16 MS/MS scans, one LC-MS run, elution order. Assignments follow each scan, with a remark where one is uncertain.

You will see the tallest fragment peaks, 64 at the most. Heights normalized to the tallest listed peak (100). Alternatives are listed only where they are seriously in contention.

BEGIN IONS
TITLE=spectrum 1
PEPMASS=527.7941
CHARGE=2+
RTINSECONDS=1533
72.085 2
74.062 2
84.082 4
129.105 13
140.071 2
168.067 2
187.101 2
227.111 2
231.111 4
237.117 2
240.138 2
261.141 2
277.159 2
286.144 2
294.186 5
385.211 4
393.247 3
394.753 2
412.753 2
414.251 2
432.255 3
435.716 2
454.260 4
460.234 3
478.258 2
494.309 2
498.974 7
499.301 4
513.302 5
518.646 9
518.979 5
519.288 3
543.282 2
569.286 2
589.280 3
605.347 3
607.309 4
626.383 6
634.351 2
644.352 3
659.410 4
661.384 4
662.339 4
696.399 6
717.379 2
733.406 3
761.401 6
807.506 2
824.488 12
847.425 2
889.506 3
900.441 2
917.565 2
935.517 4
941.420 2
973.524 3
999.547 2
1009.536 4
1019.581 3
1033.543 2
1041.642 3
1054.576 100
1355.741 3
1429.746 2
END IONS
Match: TEKTTTVKF (0.99)
Modifications: none
Error: +2.9 ppm
Taxon: Homo sapiens
Peak identities:
* 84.08 = imm(K-NH3)
* 277.16 = y_2-NH3
* 294.19 = y_2
* 393.25 = y_3
* 412.75 = y_7++
* 460.23 = b_4
* 494.31 = y_4
* 519.29 = precursor-NH3++
* 543.28 = b_5-H2O
* 662.34 = b_6
* 696.40 = y_6
* 761.40 = b_7
* 824.49 = y_7
* 889.51 = b_8
* 935.52 = y_8-H2O

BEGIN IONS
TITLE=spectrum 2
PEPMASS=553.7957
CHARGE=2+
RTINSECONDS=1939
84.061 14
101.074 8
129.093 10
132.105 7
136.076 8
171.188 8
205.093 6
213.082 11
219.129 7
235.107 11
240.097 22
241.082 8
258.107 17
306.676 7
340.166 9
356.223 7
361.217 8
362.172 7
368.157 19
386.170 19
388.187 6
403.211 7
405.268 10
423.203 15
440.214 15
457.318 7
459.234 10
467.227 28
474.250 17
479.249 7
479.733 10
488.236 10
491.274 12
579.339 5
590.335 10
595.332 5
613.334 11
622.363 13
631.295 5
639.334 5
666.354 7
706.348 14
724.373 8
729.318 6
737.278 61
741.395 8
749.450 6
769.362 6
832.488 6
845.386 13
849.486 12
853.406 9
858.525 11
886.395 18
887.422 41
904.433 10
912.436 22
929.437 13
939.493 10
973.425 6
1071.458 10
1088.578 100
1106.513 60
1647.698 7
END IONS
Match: QEQVKQYAL (0.99)
Modifications: none
Error: +0.1 ppm
Taxon: Homo sapiens
Peak identities:
* 132.11 = y_1
* 136.08 = imm(Y)
* 240.10 = b_2-H2O
* 241.08 = b_2-NH3
* 258.11 = b_2
* 361.22 = y_6++
* 368.16 = b_3-H2O
* 386.17 = b_3
* 467.23 = b_4-H2O
* 479.25 = b_8-H2O++
* 479.73 = b_8-NH3++
* 595.33 = b_5-H2O
* 613.33 = b_5
* 622.36 = y_5
* 724.37 = b_6-NH3
* 741.40 = b_6
* 849.49 = y_7
* 887.42 = b_7-NH3

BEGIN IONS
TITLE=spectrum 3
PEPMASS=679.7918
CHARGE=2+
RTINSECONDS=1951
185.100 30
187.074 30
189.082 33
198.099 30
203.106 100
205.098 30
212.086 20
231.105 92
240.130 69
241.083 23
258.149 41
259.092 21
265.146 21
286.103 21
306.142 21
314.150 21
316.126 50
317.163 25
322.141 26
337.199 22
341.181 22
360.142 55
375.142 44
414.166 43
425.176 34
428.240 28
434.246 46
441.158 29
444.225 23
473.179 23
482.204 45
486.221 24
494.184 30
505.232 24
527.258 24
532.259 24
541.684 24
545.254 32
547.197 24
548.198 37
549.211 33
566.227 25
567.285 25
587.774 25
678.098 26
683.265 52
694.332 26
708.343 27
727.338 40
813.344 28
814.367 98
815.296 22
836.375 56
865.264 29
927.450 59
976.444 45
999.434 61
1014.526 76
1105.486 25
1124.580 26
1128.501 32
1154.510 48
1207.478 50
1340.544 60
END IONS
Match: TEEYSGEEKTW (0.99)
Modifications: none
Error: +1.2 ppm
Taxon: Homo sapiens
Peak identities:
* 203.11 = a_2
* 205.10 = y_1
* 306.14 = y_2
* 360.14 = b_3
* 434.25 = y_3
* 836.38 = y_7
* 999.43 = y_8
* 1128.50 = y_9

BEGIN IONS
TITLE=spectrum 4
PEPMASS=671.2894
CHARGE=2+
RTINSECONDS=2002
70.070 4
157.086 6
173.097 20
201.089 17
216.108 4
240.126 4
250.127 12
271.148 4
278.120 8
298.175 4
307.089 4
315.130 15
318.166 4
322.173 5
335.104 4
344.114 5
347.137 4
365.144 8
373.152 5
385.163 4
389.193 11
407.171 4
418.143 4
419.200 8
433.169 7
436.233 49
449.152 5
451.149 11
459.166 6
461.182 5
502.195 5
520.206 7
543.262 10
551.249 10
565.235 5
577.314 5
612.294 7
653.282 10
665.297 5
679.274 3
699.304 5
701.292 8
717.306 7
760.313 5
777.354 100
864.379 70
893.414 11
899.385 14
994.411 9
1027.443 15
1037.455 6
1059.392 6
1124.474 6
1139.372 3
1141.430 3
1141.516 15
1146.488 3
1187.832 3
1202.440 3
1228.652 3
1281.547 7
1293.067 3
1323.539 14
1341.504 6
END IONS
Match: AENYSPEDNRF (0.99)
Modifications: none
Error: +0.7 ppm
Taxon: Homo sapiens
Peak identities:
* 201.09 = b_2
* 315.13 = b_3
* 347.14 = int(NYS-H2O)
* 365.14 = int(NYS)
* 419.20 = y_3-NH3
* 436.23 = y_3
* 551.25 = y_4
* 565.24 = b_5
* 760.31 = y_6-NH3
* 777.35 = y_6
* 864.38 = y_7
* 1027.44 = y_8
* 1124.47 = y_9-NH3

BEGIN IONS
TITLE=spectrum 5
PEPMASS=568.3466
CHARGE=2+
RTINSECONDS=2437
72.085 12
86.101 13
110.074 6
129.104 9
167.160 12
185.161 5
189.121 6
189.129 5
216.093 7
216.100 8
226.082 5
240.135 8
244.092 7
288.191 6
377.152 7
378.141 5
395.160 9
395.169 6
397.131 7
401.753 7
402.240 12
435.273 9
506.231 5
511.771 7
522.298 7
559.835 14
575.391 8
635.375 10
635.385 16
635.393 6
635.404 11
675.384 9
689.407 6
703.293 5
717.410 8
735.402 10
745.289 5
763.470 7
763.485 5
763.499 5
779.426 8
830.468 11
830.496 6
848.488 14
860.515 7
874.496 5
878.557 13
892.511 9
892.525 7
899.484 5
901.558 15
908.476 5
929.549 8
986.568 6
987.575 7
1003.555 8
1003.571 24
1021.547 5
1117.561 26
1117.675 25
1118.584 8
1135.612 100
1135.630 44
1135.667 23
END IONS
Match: QEHKVIIVGL (0.90)
Modifications: none
Error: +2.2 ppm
Peak identities:
* 110.07 = imm(H)
* 189.12 = y_2
* 288.19 = y_3
* 377.15 = b_3-H2O
* 378.14 = b_3-NH3
* 395.17 = b_3
* 506.23 = b_4-NH3
* 559.84 = precursor-NH3++
* 717.41 = b_6-H2O
* 735.40 = b_6
* 830.50 = b_7-H2O
* 848.49 = b_7
* 878.56 = y_8
* 929.55 = b_8-H2O
* 986.57 = b_9-H2O
* 987.58 = b_9-NH3
* 1135.67 = precursor

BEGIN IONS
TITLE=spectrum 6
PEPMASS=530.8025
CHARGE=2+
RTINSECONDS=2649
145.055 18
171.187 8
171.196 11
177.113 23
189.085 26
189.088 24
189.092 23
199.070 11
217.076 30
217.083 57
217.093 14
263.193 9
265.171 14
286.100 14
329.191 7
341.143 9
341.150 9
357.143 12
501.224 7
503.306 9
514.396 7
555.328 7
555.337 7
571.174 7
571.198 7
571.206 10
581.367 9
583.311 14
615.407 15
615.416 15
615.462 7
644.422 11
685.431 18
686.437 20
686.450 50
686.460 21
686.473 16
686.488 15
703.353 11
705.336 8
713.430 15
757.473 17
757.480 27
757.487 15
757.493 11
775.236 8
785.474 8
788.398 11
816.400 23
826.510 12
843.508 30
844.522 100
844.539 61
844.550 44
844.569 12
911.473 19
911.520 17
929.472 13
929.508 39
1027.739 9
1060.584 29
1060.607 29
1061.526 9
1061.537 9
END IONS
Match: SESAATRLLL (0.99)
Modifications: none
Error: -1.9 ppm
Taxon: Homo sapiens
Peak identities:
* 189.09 = a_2
* 199.07 = b_2-H2O
* 217.08 = b_2
* 286.10 = b_3-H2O
* 329.19 = int(ATR)
* 357.14 = b_4-H2O
* 615.42 = y_5
* 686.46 = y_6
* 757.49 = y_7
* 826.51 = y_8-H2O
* 844.52 = y_8
* 929.51 = b_9
* 1060.61 = precursor

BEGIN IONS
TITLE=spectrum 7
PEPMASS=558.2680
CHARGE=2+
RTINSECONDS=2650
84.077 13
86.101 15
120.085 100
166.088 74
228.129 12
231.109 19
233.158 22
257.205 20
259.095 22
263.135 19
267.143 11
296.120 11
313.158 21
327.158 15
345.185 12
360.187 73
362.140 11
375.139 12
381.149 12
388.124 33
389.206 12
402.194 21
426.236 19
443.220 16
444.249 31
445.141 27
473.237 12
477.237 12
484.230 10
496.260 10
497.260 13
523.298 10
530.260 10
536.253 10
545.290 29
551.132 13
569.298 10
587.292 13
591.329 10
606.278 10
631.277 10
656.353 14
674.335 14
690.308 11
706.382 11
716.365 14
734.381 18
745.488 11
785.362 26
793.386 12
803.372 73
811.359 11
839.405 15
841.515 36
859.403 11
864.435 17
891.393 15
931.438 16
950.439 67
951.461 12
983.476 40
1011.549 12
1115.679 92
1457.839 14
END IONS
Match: SEKVTEEFF (0.99)
Modifications: none
Error: +2.9 ppm
Taxon: Homo sapiens
Peak identities:
* 166.09 = y_1
* 313.16 = y_2
* 402.19 = b_7++
* 426.24 = b_4-H2O
* 444.25 = b_4
* 545.29 = b_5
* 674.34 = b_6
* 785.36 = b_7-H2O
* 803.37 = b_7
* 950.44 = b_8

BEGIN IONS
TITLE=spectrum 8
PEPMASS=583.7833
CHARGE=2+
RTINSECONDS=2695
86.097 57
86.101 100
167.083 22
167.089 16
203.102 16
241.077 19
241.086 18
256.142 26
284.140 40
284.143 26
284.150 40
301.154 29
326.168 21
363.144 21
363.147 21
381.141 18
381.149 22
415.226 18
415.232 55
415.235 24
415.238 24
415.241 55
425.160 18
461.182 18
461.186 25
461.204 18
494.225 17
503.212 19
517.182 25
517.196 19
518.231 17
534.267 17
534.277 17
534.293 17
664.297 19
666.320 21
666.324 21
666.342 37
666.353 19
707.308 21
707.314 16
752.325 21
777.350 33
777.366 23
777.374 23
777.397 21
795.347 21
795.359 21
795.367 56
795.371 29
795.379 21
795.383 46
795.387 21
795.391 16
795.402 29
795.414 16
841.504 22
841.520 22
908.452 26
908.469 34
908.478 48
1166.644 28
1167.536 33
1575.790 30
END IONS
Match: EEIENHPWL (0.90)
Modifications: none
Error: +10.0 ppm
Taxon: Homo sapiens
Peak identities:
* 86.10 = imm(L/I)
* 241.09 = b_2-H2O
* 415.24 = y_3
* 518.23 = b_8++
* 666.34 = y_5
* 752.33 = b_6
* 777.37 = y_6-H2O
* 795.38 = y_6
* 908.47 = y_7

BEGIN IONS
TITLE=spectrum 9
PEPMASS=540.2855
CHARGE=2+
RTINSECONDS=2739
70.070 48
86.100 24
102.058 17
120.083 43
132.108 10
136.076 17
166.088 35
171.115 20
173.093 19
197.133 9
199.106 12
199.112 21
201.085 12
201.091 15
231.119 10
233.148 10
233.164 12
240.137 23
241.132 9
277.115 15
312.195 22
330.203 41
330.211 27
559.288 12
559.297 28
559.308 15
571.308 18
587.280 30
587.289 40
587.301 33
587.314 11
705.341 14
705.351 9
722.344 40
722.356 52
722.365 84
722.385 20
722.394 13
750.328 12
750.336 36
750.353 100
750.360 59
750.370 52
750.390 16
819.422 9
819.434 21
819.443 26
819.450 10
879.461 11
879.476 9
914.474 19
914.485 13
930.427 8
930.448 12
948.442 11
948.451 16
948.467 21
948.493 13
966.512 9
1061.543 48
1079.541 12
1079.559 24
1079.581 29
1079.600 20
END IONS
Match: AEEKILTEF (0.50); GLFMAVMPTL (0.10)
The fragments do not clearly separate these candidates.
Peak identities (first sequence):
* 120.08 = imm(F)
* 166.09 = y_1
* 173.09 = a_2
* 201.09 = b_2
* 277.12 = y_2-H2O
* 571.31 = b_5
* 879.48 = y_7
* 914.49 = b_8
* 1079.56 = precursor

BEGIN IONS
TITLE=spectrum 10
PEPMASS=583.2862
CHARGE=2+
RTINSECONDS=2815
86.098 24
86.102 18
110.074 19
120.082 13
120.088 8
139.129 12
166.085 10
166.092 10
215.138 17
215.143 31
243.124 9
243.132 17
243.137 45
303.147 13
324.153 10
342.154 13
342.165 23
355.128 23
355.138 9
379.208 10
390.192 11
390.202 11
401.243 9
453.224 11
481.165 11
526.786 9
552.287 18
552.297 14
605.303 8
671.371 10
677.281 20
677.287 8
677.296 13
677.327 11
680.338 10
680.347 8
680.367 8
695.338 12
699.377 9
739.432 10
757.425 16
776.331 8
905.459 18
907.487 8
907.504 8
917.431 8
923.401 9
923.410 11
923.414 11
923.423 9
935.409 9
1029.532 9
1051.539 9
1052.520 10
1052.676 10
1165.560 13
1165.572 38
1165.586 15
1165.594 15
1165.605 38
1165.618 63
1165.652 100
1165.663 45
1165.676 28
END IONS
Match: LEFVTEGSHF (0.90)
Modifications: none
Error: +10.9 ppm
Taxon: Homo sapiens
Peak identities:
* 86.10 = imm(L/I)
* 110.07 = imm(H)
* 120.08 = imm(F)
* 166.09 = y_1
* 215.14 = a_2
* 243.13 = b_2
* 303.15 = y_2
* 390.20 = b_3
* 677.29 = y_6
* 923.42 = y_8

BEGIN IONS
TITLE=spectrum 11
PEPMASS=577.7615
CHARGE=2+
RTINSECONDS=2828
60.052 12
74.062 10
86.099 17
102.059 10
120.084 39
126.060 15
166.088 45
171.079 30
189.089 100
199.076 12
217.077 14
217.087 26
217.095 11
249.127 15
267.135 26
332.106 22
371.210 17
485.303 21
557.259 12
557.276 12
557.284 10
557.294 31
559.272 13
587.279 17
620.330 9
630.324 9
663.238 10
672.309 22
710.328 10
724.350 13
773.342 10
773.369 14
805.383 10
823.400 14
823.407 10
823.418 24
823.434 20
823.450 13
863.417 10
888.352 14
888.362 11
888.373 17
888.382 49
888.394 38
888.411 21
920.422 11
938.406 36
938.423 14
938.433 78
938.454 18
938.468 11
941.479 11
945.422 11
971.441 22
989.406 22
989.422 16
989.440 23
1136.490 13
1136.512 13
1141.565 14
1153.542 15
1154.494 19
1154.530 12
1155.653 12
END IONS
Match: SEDVRWDTF (0.99)
Modifications: none
Error: +3.8 ppm
Taxon: Homo sapiens
Peak identities:
* 166.09 = y_1
* 189.09 = a_2
* 249.13 = y_2-H2O
* 267.14 = y_2
* 332.11 = b_3
* 557.28 = int(DVRW)
* 587.28 = b_5
* 724.35 = y_5
* 773.37 = b_6
* 823.41 = y_6
* 888.38 = b_7
* 920.42 = y_7-H2O
* 938.43 = y_7
* 971.44 = b_8-H2O
* 989.44 = b_8

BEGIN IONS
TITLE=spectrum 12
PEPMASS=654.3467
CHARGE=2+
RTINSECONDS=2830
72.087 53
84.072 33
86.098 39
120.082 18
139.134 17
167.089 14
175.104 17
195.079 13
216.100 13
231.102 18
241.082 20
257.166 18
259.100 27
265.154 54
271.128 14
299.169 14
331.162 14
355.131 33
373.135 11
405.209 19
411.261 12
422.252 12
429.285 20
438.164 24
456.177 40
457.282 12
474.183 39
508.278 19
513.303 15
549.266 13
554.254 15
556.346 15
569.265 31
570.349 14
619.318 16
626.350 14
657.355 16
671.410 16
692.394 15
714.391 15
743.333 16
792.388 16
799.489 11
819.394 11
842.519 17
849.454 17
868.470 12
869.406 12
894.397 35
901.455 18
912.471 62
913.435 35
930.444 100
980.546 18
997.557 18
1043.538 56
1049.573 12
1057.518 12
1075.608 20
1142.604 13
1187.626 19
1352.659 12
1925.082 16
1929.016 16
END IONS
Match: EENTLKNTIVF (0.98)
Modifications: none
Error: +1.5 ppm
Taxon: Homo sapiens
Peak identities:
* 86.10 = imm(L/I)
* 120.08 = imm(F)
* 241.08 = b_2-H2O
* 265.15 = y_2
* 373.14 = b_3
* 456.18 = b_4-H2O
* 474.18 = b_4
* 930.44 = b_8
* 1043.54 = b_9
* 1142.60 = b_10

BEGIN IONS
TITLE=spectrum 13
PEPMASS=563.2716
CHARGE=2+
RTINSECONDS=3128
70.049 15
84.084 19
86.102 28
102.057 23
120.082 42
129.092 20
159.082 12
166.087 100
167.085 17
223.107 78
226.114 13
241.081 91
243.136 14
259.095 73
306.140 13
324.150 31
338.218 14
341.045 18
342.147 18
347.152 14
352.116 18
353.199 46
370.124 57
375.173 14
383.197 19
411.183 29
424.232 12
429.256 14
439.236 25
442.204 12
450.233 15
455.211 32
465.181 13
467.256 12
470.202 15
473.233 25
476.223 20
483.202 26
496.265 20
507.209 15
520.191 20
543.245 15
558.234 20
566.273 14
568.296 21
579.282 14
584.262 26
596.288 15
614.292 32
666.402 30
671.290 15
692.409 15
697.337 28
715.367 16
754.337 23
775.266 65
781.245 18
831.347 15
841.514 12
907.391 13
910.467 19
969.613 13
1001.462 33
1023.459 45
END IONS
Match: EEELLTSTGF (0.99)
Modifications: none
Error: +4.4 ppm
Taxon: Homo sapiens
Peak identities:
* 120.08 = imm(F)
* 166.09 = y_1
* 223.11 = y_2
* 241.08 = b_2-H2O
* 259.10 = b_2
* 306.14 = y_3-H2O
* 324.15 = y_3
* 347.15 = int(TSTG)
* 370.12 = b_3-H2O
* 411.18 = y_4
* 483.20 = b_4-H2O
* 596.29 = b_5-H2O
* 614.29 = b_5
* 697.34 = b_6-H2O

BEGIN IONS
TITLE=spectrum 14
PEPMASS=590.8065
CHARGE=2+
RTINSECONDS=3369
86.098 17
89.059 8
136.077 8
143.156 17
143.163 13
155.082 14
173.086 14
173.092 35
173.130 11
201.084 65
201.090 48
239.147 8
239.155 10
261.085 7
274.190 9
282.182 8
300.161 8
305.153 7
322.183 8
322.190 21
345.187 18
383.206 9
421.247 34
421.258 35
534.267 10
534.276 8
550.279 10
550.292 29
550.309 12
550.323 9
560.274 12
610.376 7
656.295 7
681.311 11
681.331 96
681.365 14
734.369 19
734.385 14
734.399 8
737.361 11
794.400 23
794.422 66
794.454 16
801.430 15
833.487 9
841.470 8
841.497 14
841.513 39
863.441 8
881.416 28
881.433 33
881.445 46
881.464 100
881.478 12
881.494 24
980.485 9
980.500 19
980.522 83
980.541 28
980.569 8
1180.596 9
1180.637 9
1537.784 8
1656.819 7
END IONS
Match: AEVSLMEVRF (0.99)
Modifications: none
Error: +2.2 ppm
Taxon: Homo sapiens
Peak identities:
* 86.10 = imm(L/I)
* 173.09 = a_2
* 201.08 = b_2
* 300.16 = b_3
* 322.19 = y_2
* 421.26 = y_3
* 550.29 = y_4
* 681.33 = y_5
* 794.42 = y_6
* 863.44 = y_7-H2O
* 881.46 = y_7
* 980.52 = y_8
* 1180.60 = precursor

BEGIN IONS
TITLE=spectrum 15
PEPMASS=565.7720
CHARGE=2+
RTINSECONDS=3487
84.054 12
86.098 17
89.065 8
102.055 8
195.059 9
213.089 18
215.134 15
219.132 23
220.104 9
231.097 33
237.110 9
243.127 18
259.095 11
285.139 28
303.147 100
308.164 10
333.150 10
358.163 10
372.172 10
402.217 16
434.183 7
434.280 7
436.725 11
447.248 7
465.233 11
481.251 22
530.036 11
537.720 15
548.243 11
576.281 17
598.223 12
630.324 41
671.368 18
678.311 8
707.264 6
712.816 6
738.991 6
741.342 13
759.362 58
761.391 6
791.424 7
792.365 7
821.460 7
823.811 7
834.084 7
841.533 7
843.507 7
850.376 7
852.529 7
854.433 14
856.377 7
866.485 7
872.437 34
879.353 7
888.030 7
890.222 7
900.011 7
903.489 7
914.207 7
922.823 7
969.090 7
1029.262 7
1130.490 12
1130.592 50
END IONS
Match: EELEDLVHF (0.98)
Modifications: none
Error: +0.3 ppm
Taxon: Homo sapiens
Peak identities:
* 86.10 = imm(L/I)
* 102.06 = a_1
* 231.10 = a_2
* 259.10 = b_2
* 303.15 = y_2
* 372.17 = b_3
* 402.22 = y_3
* 436.73 = y_7++
* 630.32 = y_5
* 741.34 = y_6-H2O
* 759.36 = y_6
* 854.43 = y_7-H2O
* 872.44 = y_7

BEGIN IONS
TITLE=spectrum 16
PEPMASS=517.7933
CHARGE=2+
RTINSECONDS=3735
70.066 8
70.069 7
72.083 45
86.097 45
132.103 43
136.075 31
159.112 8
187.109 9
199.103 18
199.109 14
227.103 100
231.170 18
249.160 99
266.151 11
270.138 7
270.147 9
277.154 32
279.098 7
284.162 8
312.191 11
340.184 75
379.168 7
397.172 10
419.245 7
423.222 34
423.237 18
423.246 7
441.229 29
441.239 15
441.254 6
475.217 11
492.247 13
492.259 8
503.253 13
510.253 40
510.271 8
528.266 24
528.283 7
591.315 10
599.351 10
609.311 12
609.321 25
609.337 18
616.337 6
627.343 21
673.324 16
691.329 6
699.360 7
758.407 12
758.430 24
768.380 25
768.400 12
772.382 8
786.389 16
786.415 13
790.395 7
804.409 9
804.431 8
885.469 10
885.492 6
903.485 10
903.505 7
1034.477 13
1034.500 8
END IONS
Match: YIPEITSVL (0.98)
Modifications: none
Error: +2.4 ppm
Taxon: Homo sapiens
Peak identities:
* 70.07 = imm(P)
* 72.08 = imm(V)
* 86.10 = imm(L/I)
* 132.10 = y_1
* 136.08 = imm(Y)
* 231.17 = y_2
* 249.16 = a_2
* 277.15 = b_2
* 340.18 = int(IPE)
* 419.25 = y_4
* 503.25 = b_4
* 528.27 = int(PEITS)
* 616.34 = b_5
* 699.36 = b_6-H2O
* 758.43 = y_7
* 786.42 = b_7-H2O
* 804.41 = b_7
* 885.47 = b_8-H2O
* 903.49 = b_8

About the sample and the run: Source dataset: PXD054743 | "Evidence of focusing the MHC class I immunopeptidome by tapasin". Organism(s): Homo sapiens. The study asks whether the peptide-editing chaperone tapasin focuses the MHC class I peptide repertoire toward high-affinity ligands. MHC class I peptides were eluted from 721.220 cells engineered to express tapasin and one of three closely related allomorphs: HLA-B*44:02 (tapasin dependent), HLA-B*44:05 (tapasin independent) or HLA-B*44:05 W147A (tapasin dependent). The peptides of each line were fractionated into pools and analysed by mass spectrometry. Sample conditions: strain: LCL 721.220; material: B-lymphoblast cell line; genotype: HLA-B*44:05 with tapasin; extract: MHC class I immunoaffinity purified peptides, acid eluted; fraction: 1. Note that the peptides were measured with no protease digestion. Tandem mass spectra were obtained on TripleTOF 5600.